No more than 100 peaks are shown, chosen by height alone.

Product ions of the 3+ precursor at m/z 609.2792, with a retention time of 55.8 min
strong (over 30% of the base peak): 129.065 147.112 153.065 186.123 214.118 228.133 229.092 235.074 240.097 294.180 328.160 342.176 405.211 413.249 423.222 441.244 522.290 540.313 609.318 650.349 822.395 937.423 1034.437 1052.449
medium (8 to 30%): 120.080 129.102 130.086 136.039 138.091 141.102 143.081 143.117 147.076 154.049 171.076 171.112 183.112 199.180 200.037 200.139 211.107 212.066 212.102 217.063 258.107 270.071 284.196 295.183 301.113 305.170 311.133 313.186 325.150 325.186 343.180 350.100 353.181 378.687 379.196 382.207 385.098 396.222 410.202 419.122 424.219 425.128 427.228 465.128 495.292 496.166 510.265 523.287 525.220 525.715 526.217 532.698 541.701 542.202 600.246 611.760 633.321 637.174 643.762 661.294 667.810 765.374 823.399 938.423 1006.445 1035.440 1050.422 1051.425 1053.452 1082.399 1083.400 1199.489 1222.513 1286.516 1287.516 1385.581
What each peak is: y1+ 147.11 | y2+ 294.18 | y3+ 423.22 | y4+ 522.29 | y5+ 650.35 | y6+ 765.37 | y7+ 822.40 | y8+ 937.42 | y9+ 1052.45 | y10+ 1199.49 | y10++ 600.25 | y11+ 1286.52 | y11++ 643.76 | y12+ 1385.58 | b2+ 228.13 | b3+ 342.18 | b4+ 441.24 | b5+ 540.31 | y1-H2O+ 129.10 | y1-NH3+ 130.09 | y3-H2O+ 405.21 | y5-NH3+ 633.32 | y9-H2O+ 1034.44 | y11-CH4SO+ 1222.51 | y11-CH4SO++ 611.76 | b2-NH3+ 211.11 | b3-NH3+ 325.15 | b4-NH3+ 424.22 | a2+ 200.14 | a4+ 413.25 | int(NV-CO) 186.12 | int(NV) 214.12 | int(SM[+15.9949]-H2O) 217.06 | int(NN) 229.09 | int(SM[+15.9949]) 235.07 | int(GDQ) 301.11 | int(NVV) 313.19 | int(NNV) 328.16 | int(SM[+15.9949]S[+27.9949]) 350.10 | int(NNVV) 427.23 | int(SM[+15.9949]S[+27.9949]D) 465.13 | imm. F 120.08 | y2+ M+1 295.18 | b3+ M+1 343.18 | y7+ M+1 823.40 | y8+ M+1 938.42 | y9-H2O+ M+1 1035.44 | y9+ M+1 1053.45 | y11+ M+1 1287.52
Sequence: INNVVSM[+15.9949]S[+27.9949]DGDQVEFK (prob. 90%)
Modified residues: oxidation on M7 and formylation on S8; Chemical formula: C76H120N20O30S; Monoisotopic mass: 1824.8200 Da; Mass error: -2.3 ppm; Matched intensity: 66%; Backbone bonds with an ion: 14 of 15; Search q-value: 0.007; Organism: Nitrososphaera viennensis

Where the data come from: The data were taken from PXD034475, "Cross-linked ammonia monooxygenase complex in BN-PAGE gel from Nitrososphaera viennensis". Sample species: Nitrososphaera viennensis EN76. The enzyme used for digestion was trypsin. Measured on Q Exactive HF (HCD).